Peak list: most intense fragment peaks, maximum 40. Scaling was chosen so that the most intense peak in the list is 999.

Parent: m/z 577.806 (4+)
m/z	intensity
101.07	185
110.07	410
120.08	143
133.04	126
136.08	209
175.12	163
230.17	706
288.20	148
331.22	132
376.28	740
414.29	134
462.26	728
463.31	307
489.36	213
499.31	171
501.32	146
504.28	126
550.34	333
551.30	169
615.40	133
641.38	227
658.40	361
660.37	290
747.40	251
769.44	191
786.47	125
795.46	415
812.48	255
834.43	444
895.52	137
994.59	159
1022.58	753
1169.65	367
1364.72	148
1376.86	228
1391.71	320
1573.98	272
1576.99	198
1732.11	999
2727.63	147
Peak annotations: 376.28 y1 | 463.31 y2 | 550.34 y3 | 658.40 b4 | 795.46 b5 | 462.26 b6++ | 1022.58 b7 | 1169.65 b8 | 994.59 a7 | 101.07 immonium Q | 110.07 immonium H | 120.08 immonium F | 133.04 immonium C(cam) | 230.17 whole tag
Best candidate: [TMT6plex]-SEVLHQVFISNC[Carbamidomethyl]DSSK[TMT6plex] (confidence 0.99)
PTMs: a TMT 6/10/11-plex tag on the N-terminus, carbamidomethylation on C12 and a TMT 6/10/11-plex tag on K16
Formula: C94[13C]8H164N24[15N]2O32S
Calculated monoisotopic mass: 2307.1935 Da
Share of listed intensity explained: 49%
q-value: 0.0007
Observed mass: 2307.195 Da
Order not shown by the fragments: S1-L4, I9-D13

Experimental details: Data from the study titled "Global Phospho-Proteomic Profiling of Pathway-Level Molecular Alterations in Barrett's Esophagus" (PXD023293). Material from Homo sapiens was analysed. Conditions of this sample: material: esophageal biopsy; multiplexed: Barrett's esophagus, paired adjacent normal and non-Barrett's control biopsies. Proteolysis was carried out with trypsin. Measured on Q Exactive HF-X. Fragment peaks have been charge-reduced to 1+ wherever their charge could be determined.